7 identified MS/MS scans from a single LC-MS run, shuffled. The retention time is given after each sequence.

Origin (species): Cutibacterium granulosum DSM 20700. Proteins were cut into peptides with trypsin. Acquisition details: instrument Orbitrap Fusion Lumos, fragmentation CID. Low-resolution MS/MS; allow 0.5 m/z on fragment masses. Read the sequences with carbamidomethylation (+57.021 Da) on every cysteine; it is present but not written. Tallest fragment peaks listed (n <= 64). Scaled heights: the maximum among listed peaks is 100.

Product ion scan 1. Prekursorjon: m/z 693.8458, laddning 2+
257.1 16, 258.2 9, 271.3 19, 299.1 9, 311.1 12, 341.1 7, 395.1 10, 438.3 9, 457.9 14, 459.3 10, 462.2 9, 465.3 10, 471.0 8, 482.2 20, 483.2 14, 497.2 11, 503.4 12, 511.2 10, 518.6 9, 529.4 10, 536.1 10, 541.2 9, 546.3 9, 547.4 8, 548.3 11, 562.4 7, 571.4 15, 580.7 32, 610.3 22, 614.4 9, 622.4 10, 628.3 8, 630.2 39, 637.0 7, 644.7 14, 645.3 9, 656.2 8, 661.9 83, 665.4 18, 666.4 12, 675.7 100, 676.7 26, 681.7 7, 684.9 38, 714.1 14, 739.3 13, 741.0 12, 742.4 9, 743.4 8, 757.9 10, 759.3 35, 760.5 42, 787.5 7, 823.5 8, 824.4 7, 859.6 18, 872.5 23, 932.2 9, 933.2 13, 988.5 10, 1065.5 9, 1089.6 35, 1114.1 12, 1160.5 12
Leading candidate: GAVGTELNVSHM[Oxidation]R
Confidence: 99%
Could also be: none
Assignments: 459.3 = y3 | 546.3 = y4 | 645.3 = y5 | 759.3 = y6 | 872.5 = y7 | 580.7 = y10++ | 630.2 = y11++ | 665.4 = y12++ | 742.4 = b8 | 1065.5 = b11 | 497.2 = b6-H2O | 610.3 = b7-H2O | 823.5 = b9-H2O | 257.1 = a4 | 684.9 = precursor-H2O++
RT (min): 20.9

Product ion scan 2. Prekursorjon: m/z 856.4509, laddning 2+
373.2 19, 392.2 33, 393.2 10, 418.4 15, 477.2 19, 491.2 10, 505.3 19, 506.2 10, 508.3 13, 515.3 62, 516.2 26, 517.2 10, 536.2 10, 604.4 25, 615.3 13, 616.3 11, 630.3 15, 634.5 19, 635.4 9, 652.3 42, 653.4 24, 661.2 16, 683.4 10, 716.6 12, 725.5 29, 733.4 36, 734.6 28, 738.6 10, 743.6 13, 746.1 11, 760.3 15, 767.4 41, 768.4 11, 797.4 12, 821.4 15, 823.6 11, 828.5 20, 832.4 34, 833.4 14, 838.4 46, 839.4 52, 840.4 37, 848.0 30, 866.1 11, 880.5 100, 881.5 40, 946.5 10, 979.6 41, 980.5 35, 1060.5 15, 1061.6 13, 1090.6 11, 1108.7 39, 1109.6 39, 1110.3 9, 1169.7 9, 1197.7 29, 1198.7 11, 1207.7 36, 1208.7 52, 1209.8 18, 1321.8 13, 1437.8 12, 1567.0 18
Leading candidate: YVEIVEVLDHPAAEK
Confidence: 99%
Could also be: none
Assignments: 418.4 = y4 | 515.3 = y5 | 652.3 = y6 | 767.4 = y7 | 880.5 = y8 | 979.6 = y9 | 1108.7 = y10 | 1207.7 = y11 | 661.2 = y12++ | 725.5 = y13++ | 392.2 = b3 | 505.3 = b4 | 604.4 = b5 | 733.4 = b6 | 832.4 = b7 | 1060.5 = b9 | 1197.7 = b10 | 683.4 = b12++ | 1090.6 = y10-H2O | 1169.7 = a10 | 393.2 = b3 13C | 516.2 = y5 13C | 653.4 = y6 13C | 768.4 = y7 13C | 833.4 = b7 13C | 881.5 = y8 13C | 1198.7 = b10 13C
RT (min): 51.0

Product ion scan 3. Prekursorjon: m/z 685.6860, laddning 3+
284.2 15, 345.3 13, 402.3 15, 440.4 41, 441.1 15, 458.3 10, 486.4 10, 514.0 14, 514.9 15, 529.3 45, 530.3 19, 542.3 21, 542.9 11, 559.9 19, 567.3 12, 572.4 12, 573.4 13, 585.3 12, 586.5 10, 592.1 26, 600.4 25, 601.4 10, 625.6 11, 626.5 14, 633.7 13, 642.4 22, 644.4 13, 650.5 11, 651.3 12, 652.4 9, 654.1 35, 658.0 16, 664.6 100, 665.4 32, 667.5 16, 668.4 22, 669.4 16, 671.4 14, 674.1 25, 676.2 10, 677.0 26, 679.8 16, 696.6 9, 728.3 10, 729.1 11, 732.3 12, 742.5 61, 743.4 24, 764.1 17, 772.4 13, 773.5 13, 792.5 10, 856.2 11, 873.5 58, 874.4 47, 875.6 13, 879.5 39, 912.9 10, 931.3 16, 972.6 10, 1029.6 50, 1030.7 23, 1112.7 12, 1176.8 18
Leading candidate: RGSGLEAAHM[Oxidation]GVTQDALLGR
Confidence: 99%
Could also be: none
Assignments: 345.3 = y3 | 458.3 = y4 | 529.3 = y5 | 644.4 = y6 | 772.4 = y7 | 873.5 = y8 | 972.6 = y9 | 1029.6 = y10 | 1176.8 = y11 | 600.4 = b6 | 671.4 = b7 | 742.5 = b8 | 879.5 = b9 | 514.0 = b10++ | 542.3 = b11++ | 592.1 = b12++ | 642.4 = b13++ | 764.1 = b15++ | 856.2 = b17++ | 284.2 = b3-NH3 | 440.4 = y4-H2O or b9++ | 679.8 = precursor-H2O+++ | 530.3 = y5 13C | 601.4 = b6 13C | 743.4 = b8 13C | 1030.7 = y10 13C
RT (min): 30.7

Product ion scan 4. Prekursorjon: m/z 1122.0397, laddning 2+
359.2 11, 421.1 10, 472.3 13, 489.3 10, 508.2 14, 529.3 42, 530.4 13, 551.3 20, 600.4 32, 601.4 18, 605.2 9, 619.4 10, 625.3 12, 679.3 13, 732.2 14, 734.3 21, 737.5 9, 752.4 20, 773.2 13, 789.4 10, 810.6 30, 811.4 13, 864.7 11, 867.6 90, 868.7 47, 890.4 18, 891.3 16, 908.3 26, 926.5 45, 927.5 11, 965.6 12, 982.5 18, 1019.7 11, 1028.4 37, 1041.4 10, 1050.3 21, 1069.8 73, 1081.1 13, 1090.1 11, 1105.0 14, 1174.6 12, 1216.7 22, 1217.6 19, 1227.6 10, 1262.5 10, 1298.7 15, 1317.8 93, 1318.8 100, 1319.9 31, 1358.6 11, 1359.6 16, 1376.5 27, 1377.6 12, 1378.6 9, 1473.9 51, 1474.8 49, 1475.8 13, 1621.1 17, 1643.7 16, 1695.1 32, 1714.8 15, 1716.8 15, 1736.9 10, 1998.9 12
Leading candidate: STFGDDFGVTM[Oxidation]SDGPLAGLLAR
Confidence: 99%
Could also be: none
Assignments: 359.2 = y3 | 472.3 = y4 | 529.3 = y5 | 600.4 = y6 | 810.6 = y8 | 867.6 = y9 | 982.5 = y10 | 1069.8 = y11 | 1216.7 = y12 | 1317.8 = y13 | 1473.9 = y15 | 737.5 = y15++ | 1621.1 = y16 | 1028.4 = y20++ | 508.2 = b5 | 926.5 = b9 | 1174.6 = b11 | 1376.5 = b13 | 1643.7 = b16 | 1714.8 = b17 | 965.6 = y10-NH3 | 605.2 = b6-H2O | 752.4 = b7-H2O | 908.3 = b9-H2O | 1358.6 = b13-H2O | 530.4 = y5 13C | 811.4 = y8 13C | 868.7 = y9 13C | 927.5 = b9 13C | 1217.6 = y12 13C | 1377.6 = b13 13C | 1474.8 = y15 13C
RT (min): 74.7

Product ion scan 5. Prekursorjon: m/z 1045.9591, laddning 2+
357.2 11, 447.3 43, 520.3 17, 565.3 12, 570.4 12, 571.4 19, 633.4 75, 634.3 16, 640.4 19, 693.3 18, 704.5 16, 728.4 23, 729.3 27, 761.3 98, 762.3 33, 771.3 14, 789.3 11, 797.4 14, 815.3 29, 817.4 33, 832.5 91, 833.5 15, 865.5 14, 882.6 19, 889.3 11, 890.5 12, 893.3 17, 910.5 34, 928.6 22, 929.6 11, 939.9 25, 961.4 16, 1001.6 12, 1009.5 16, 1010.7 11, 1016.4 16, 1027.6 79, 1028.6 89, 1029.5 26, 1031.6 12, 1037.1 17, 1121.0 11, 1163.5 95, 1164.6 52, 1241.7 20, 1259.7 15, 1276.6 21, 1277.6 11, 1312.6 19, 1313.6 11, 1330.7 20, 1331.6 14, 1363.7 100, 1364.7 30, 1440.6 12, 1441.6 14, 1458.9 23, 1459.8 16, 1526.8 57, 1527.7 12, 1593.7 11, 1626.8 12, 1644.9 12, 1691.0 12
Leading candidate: ANESYYSIDSEAGAWNTGR
Confidence: 99%
Could also be: none
Assignments: 447.3 = y4 | 633.4 = y5 | 704.5 = y6 | 761.3 = y7 | 832.5 = y8 | 961.4 = y9 | 1163.5 = y11 | 1276.6 = y12 | 1363.7 = y13 | 1526.8 = y14 | 889.3 = y16++ | 565.3 = b5 | 728.4 = b6 | 815.3 = b7 | 928.6 = b8 | 1330.7 = b12 | 1458.9 = b14 | 1644.9 = b15 | 1031.6 = y10-NH3 | 797.4 = b7-H2O | 910.5 = b8-H2O | 1312.6 = b12-H2O | 1440.6 = b14-H2O | 1441.6 = b14-NH3 | 1626.8 = b15-H2O | 1259.7 = b11 or y12-NH3 | 1037.1 = precursor-H2O++ | 634.3 = y5 13C | 762.3 = y7 13C | 833.5 = y8 13C | 929.6 = b8 13C | 1164.6 = y11 13C | 1277.6 = y12 13C | 1331.6 = b12 13C | 1364.7 = y13 13C | 1459.8 = b14 13C | 1527.7 = y14 13C
RT (min): 51.6

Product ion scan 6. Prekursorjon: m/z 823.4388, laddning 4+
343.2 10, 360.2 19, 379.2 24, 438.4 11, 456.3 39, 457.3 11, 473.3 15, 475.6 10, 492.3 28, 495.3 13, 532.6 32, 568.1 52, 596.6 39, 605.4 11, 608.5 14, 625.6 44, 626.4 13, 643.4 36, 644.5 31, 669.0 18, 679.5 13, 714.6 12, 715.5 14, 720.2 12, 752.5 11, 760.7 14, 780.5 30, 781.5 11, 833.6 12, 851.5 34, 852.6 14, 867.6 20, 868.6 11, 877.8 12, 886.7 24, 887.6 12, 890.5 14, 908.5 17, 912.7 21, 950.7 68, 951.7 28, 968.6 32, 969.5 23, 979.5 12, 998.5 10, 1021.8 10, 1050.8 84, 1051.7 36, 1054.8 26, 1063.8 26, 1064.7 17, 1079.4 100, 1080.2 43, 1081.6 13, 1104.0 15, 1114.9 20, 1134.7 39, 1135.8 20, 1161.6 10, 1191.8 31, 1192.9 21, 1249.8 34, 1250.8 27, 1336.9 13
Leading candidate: LSGVVPQVAVIAGPCAGGASYSPALTDFIIMTK
Confidence: 99%
Could also be: none
Assignments: 379.2 = y3 | 492.3 = y4 | 605.4 = y5 | 752.5 = y6 | 867.6 = y7 | 968.6 = y8 | 1081.6 = y9 | 1249.8 = y11 | 625.6 = y11++ | 1336.9 = y12 | 669.0 = y12++ | 886.7 = y17++ | 1050.8 = y20++ | 1079.4 = y21++ | 1114.9 = y22++ | 456.3 = b5 | 780.5 = b8 | 851.5 = b9 | 950.7 = b10 | 1063.8 = b11 | 1134.7 = b12 | 568.1 = b12++ | 1191.8 = b13 | 596.6 = b13++ | 760.7 = b16++ | 1021.8 = b22++ | 438.4 = b5-H2O | 833.6 = b9-H2O | 457.3 = b5 13C | 781.5 = b8 13C | 852.6 = b9 13C | 868.6 = y7 13C | 951.7 = b10 13C | 969.5 = y8 13C | 1135.8 = b12 13C | 1192.9 = b13 13C | 1250.8 = y11 13C
RT (min): 77.9

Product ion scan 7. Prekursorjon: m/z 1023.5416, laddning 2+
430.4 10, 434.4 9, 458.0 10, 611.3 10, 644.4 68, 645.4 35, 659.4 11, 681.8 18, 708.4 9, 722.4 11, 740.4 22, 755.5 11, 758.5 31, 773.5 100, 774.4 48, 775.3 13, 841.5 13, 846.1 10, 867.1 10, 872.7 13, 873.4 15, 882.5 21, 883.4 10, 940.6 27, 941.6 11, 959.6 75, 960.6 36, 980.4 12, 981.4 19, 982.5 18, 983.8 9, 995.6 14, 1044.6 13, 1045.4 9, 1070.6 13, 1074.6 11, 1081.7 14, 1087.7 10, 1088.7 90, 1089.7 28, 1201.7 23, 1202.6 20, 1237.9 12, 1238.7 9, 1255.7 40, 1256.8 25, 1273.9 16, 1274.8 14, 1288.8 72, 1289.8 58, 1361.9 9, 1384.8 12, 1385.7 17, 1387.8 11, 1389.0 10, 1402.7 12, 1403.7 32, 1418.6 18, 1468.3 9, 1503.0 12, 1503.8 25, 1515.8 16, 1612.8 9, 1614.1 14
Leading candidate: TLESLDVSIESVEPIMGVK
Confidence: 99%
Could also be: none
Assignments: 434.4 = y4 | 644.4 = y6 | 773.5 = y7 | 872.7 = y8 | 959.6 = y9 | 1088.7 = y10 | 1201.7 = y11 | 1288.8 = y12 | 1387.8 = y13 | 659.4 = b6 | 758.5 = b7 | 1087.7 = b10 | 1402.7 = b13 | 1612.8 = b15 | 755.5 = y7-H2O | 740.4 = b7-H2O | 940.6 = b9-H2O | 1255.7 = b12-H2O | 1384.8 = b13-H2O | 645.4 = y6 13C | 774.4 = y7 13C | 960.6 = y9 13C | 1089.7 = y10 13C | 1202.6 = y11 13C | 1256.8 = b12-H2O 13C | 1289.8 = y12 13C | 1389.0 = y13 13C
RT (min): 72.2